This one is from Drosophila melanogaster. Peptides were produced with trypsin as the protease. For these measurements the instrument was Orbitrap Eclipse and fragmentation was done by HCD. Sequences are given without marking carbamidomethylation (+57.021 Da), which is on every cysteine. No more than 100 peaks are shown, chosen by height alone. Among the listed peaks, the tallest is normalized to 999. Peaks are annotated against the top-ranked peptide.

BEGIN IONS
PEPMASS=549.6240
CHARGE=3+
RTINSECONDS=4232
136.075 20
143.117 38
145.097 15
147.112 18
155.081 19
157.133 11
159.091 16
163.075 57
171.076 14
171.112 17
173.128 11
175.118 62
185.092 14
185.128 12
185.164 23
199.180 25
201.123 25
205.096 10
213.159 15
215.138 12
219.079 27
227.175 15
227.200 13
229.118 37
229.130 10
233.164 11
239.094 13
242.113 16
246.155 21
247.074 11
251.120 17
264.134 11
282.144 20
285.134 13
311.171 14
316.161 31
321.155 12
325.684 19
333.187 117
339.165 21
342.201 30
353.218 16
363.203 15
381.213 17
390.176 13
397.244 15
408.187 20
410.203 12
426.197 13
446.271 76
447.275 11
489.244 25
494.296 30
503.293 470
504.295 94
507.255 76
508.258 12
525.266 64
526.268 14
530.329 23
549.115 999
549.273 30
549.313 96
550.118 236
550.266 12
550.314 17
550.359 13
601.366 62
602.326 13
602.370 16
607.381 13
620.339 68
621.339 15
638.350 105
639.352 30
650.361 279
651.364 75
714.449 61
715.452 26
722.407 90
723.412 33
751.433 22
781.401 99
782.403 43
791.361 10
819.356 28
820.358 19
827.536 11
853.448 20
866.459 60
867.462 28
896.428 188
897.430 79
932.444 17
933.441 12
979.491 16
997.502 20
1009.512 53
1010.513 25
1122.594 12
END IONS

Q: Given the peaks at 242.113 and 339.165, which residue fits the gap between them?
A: Difference 97.052, in line with proline (P) (residue mass 97.053).

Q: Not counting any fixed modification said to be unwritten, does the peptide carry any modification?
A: Modifications to report: none.

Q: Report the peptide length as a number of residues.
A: 16 residues long.

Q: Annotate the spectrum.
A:
y1 +R: 175.118
y2 +A: 246.155
y3 +S: 333.187
y4 +I: 446.271
y5 +G: 503.293
y6 +F: 650.361
y6^2+: 325.684
y7 +M: 781.401
y8 +D: 896.428
y9 +I: 1009.512
y10 +L: 1122.594
b3 +SGP: 242.113
b4 +P: 339.165
b5 +S: 426.197
b6 +V: 525.266
b7 +L: 638.350
b8 +I: 751.433
b9 +D: 866.459
b10 +M: 997.502
y2-NH3: 229.130
y3-NH3: 316.161
y11-H2O^2+: 602.326
b4-H2O: 321.155
b5-H2O: 408.187
b6-H2O: 507.255
b7-H2O: 620.339
b10-H2O: 979.491
a4: 311.171
int(GI-CO): 143.117
int(GP): 155.081
int(GI): 171.112
int(IS-CO): 173.128
int(PS): 185.092
int(VL-CO): 185.164
int(LI-CO): 199.180
int(IS): 201.123
int(FG): 205.096
int(VL): 213.159
int(DM-CO): 219.079
int(LI): 227.175
int(ID): 229.118
int(DM): 247.074
int(PPS-H2O): 264.134
int(PPS): 282.144
int(LID): 342.201
int(PPSV): 381.213
int(PSVL): 397.244
int(PPSVL): 494.296
int(PPSVLI): 607.381
y4 iso1: 447.275
y5 iso1: 504.295
b6-H2O iso1: 508.258
b6 iso1: 526.268
b7-H2O iso1: 621.339
b7 iso1: 639.352
y6 iso1: 651.364
y7 iso1: 782.403
b9 iso1: 867.462
y8 iso1: 897.430
y9 iso1: 1010.513

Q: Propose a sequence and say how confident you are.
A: SGPPSVLIDMFGISAR (prob. 0.99)

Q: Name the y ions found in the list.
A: y1, y2, y3, y4, y5, y6, y7, y8, y9 and y10.

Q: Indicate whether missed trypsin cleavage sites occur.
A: No missed cleavages.